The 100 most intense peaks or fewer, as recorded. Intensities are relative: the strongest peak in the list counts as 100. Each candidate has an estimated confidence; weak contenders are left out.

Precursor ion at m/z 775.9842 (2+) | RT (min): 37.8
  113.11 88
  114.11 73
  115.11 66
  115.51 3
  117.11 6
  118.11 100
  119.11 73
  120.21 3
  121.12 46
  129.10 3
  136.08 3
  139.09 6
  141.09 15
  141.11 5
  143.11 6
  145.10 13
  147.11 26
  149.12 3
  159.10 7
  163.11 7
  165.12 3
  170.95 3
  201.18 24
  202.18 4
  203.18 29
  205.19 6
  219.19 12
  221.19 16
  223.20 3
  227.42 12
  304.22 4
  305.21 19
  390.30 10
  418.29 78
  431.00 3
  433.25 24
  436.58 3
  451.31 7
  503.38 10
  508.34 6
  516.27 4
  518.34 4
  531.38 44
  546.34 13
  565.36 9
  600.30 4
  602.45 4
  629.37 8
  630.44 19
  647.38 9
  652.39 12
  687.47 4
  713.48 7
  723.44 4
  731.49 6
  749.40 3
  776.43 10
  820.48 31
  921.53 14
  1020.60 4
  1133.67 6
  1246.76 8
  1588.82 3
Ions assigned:
| m/z | ion |
|---|---|
| 113.11 | tag reporter |
| 114.11 | tag reporter |
| 115.11 | tag reporter |
| 117.11 | tag reporter |
| 118.11 | tag reporter |
| 119.11 | tag reporter |
| 121.12 | tag reporter |
| 305.21 | cleaved tag |
| 390.30 | a(1) |
| 418.29 | b(1) |
| 451.31 | y(1) |
| 503.38 | a(2) |
| 508.34 | y(2) |
| 531.38 | b(2) |
| 565.36 | y(3) |
| 602.45 | a(3) |
| 630.44 | b(3) |
| 652.39 | y(4) |
| 713.48 | b(4)-H2O |
| 731.49 | b(4) |
| 820.48 | y(6) |
| 921.53 | y(7) |
| 1020.60 | y(8) |
| 1133.67 | y(9) |
Ranking: {"[iTRAQ8plex]-LLVTPASGGK[iTRAQ8plex]": "confident, 99%"}
Modified residues: an iTRAQ 8-plex tag on the N-terminus and an iTRAQ 8-plex tag on K10
Chemical formula: C56[13C]14H123N17[15N]2O19
Theoretical neutral mass: 1549.9653 Da
Explained intensity: 70%
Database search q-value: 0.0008
Neutral mass: 1549.954 Da

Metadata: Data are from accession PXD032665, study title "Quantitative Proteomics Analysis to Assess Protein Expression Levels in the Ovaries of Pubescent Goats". Material from Capra hircus was analysed. Enzyme: trypsin. The data come from Q Exactive HF.